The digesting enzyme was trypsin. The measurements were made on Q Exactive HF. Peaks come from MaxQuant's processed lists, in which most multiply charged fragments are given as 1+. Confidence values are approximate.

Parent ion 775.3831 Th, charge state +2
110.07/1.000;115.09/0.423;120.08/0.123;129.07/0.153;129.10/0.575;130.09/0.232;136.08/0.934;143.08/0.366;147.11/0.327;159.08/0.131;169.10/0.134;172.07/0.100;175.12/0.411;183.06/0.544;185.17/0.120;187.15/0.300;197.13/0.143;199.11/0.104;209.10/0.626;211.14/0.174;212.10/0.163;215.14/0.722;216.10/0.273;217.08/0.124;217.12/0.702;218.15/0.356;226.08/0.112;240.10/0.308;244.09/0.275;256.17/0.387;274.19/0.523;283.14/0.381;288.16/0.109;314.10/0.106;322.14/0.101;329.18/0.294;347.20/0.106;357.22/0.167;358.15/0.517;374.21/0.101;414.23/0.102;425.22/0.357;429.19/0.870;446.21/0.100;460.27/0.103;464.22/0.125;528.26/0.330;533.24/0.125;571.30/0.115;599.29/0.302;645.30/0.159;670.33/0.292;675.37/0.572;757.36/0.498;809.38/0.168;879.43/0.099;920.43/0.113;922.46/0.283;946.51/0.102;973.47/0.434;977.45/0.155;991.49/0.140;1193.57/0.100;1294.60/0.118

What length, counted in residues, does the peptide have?
Number of residues: 16.

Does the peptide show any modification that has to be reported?
No reportable modification.

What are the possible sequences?
AAITGYSAAVGYHAPT
Reliability: high

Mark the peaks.
110.07,imm(H)
136.08,imm(Y)
429.19,int. GYHA
217.12,y2
358.15,int. GYH
973.47,y10
115.09,a2
256.17,b3
143.08,b2
425.22,y4
329.18,int. SAAV
357.22,b4
645.30,y6
1294.60,y13
288.16,y3
199.11,y2-H2O
414.23,b5
322.14,int. TGY
1193.57,y12

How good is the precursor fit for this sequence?
Expected m/z 775.3859; deviation -3.6 ppm.

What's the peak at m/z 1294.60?
That peak, m/z 1294.60, is y13: the last 13 residues (TGYSAAVGYHAPT), charge 1+.

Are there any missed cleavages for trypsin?
None present.

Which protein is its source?
Mitochondrial outer membrane protein porin (SMACR_05582, A0A8S8ZFN7), residues 160 to 175.